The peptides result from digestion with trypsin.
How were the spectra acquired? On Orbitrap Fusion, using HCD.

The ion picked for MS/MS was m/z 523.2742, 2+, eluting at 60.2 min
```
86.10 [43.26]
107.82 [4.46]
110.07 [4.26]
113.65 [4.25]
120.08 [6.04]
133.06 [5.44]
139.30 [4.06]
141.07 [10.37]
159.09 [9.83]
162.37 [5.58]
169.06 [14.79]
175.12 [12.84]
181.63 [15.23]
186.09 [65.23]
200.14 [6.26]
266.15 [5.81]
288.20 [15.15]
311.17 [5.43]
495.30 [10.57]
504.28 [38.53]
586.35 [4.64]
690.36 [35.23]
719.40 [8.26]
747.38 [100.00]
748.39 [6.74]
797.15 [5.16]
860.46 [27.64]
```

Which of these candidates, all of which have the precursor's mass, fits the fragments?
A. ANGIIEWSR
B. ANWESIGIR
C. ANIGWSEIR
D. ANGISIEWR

ANIGWSEIR, choice C. Matched b and y ions stand at 4 for A, 4 for B, 7 for C and 4 for D.

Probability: 99%
Peak identities:
86.10: imm(L/I)
159.09: imm(W)
169.06: b2-NH3
175.12: y1
186.09: b2
288.20: y2
504.28: y4
690.36: y5
747.38: y6
860.46: y7